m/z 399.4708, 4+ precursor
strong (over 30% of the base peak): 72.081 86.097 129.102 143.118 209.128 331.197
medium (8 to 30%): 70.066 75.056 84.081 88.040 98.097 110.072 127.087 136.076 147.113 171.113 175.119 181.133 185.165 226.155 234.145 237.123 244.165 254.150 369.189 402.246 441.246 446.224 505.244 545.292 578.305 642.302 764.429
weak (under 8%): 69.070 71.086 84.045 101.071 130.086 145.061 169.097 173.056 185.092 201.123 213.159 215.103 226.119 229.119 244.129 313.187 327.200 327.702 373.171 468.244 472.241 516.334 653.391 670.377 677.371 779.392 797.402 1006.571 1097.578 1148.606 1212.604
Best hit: GIVLDKEVVHGGM(ox)PK (firm, 99%)
Calculated monoisotopic mass: 1593.8549 Da
Mass error: -0.5 ppm
Explained intensity: 62%
Bond coverage: 7 of 14
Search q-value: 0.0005
Source protein: Archaeal thermosome (thsA, A0A060HVX6)
Precursor neutral mass: 1593.854 Da
Fragment ions: y1 (147.11), y2 (244.17), y5 (505.24), y6 (642.30), y10 (1097.58), y11 (1212.60), b2 (171.11), y1-18 (129.10), y1-17 (130.09), y2-18 (226.16), y5-64 (441.25), y6-64 (578.31), y7-64 (677.37), y11-64 (1148.61), a2 (143.12), int(IV-28) (185.17), int(LD-28) (201.12), int(IV) (213.16), int(LD) (229.12), int(DK) (244.13), int(DKE) (373.17), int(DKEV) (472.24), immonium P (70.07), immonium V (72.08), immonium E-18 (84.05), immonium K-17 (84.08), immonium L/I (86.10), immonium D (88.04), immonium H (110.07)

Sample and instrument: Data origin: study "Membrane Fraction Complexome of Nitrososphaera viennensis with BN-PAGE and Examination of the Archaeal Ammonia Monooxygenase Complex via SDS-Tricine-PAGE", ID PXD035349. The specimen is from Nitrososphaera viennensis EN76. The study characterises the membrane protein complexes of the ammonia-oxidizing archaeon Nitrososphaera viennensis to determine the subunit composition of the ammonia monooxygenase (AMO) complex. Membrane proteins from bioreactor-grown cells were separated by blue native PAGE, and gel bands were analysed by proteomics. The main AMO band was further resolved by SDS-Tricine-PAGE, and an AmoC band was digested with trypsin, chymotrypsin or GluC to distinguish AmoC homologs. Sample details: strain: EN76; material: membrane fraction; medium: freshwater medium with ammonium chloride and pyruvate; setting: continuous bioreactor culture; extract: n-dodecyl-beta-D-maltoside solubilised membrane proteins, gel bands. The digest was prepared with trypsin. Tandem mass spectra were obtained on Q Exactive HF. The peak lists were processed by MaxQuant, which moves fragments of known charge to their 1+ m/z.